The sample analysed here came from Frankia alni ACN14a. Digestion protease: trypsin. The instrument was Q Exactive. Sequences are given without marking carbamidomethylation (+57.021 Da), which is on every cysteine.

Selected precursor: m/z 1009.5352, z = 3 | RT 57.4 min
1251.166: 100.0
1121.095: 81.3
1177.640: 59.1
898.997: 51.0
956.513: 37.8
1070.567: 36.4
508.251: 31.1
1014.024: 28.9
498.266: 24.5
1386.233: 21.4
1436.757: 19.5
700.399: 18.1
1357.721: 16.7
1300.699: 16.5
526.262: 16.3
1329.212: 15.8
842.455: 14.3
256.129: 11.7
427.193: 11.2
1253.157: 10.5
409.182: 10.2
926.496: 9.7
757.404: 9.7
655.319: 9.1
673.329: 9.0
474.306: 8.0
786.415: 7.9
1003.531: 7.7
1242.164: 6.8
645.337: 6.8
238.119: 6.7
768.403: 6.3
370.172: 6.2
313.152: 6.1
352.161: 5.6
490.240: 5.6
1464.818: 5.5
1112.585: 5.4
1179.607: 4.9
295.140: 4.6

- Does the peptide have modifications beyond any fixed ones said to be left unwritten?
  No, none to report.

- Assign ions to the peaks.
  474.306: y4; 700.399: y6; 926.496: y8; 757.404: y14(2+); 842.455: y16(2+); 898.997: y17(2+); 956.513: y18(2+); 1014.024: y19(2+); 1070.567: y20(2+); 1121.095: y21(2+); 1177.640: y22(2+); 1251.166: y23(2+); 1300.699: y24(2+); 1329.212: y25(2+); 1357.721: y26(2+); 1386.233: y27(2+); 1436.757: y28(2+); 256.129: b3; 313.152: b4; 370.172: b5; 427.193: b6; 526.262: b7; 673.329: b8; 786.415: b9; 1112.585: y21-NH3(2+); 1242.164: y23-H2O(2+); 238.119: b3-H2O; 295.140: b4-H2O; 352.161: b5-H2O; 409.182: b6-H2O; 508.251: b7-H2O; 655.319: b8-H2O; 768.403: b9-H2O; 498.266: a7; 645.337: a8; 1003.531: precursor-H2O(3+)

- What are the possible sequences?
  GPTGGGVFLTLDDLGLGSSTVRPEPELVSR
Reliability: firm

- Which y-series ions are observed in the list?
  y4, y6, y8, y14, y16, y17, y18, y19, y20, y21, y22, y23, y24, y25, y26, y27 and y28.

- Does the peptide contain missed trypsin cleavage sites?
  Zero.

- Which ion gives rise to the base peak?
  The peak at m/z 1251.166 is the ion y23(2+), which here means the last 23 residues (FLTLDDLGLGSSTVRPEPELVSR), charge 2+.

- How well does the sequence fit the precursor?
  m/z calculated: 1009.5313. Resulting error: +3.9 ppm.